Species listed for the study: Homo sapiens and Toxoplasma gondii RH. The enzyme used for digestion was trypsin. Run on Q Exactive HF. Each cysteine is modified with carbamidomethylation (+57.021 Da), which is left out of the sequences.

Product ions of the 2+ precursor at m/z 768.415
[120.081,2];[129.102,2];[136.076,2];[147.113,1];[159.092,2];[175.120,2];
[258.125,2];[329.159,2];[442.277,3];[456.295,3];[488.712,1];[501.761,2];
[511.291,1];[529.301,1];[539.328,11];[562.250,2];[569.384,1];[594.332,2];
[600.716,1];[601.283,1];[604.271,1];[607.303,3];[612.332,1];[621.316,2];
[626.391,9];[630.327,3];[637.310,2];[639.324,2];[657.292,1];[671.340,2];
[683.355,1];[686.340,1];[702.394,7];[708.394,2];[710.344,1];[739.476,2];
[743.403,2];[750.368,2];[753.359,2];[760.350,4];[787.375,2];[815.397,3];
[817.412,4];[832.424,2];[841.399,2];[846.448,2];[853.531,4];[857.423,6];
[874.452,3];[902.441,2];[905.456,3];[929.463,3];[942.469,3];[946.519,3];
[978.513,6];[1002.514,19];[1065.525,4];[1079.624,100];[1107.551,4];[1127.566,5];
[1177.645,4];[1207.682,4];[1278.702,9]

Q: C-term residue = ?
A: R, that is, arginine.

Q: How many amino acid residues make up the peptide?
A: It has 14 residues.

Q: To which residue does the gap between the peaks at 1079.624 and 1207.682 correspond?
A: The residue matching the gap of 128.058 is glutamine (Q), residue mass 128.059.

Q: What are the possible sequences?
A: {"WAAQPENLGLPALR": "90%"}

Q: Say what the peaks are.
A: 1079.62 = y10, 626.39 = y6, 1278.70 = y12, 853.53 = y8, 1207.68 = y11, 456.30 = y4, 329.16 = b3, 258.13 = b2, 739.48 = y7, 159.09 = imm W, 175.12 = y1, 569.38 = y5

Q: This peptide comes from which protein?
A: NAD(+) synthase (glutamine-hydrolyzing) (BN1205_017020, B9Q5R8, Toxoplasma gondii), residues 670 to 683.

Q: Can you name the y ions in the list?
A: y1, y4, y5, y6, y7, y8, y10, y11 and y12.

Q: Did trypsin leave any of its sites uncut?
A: No, none.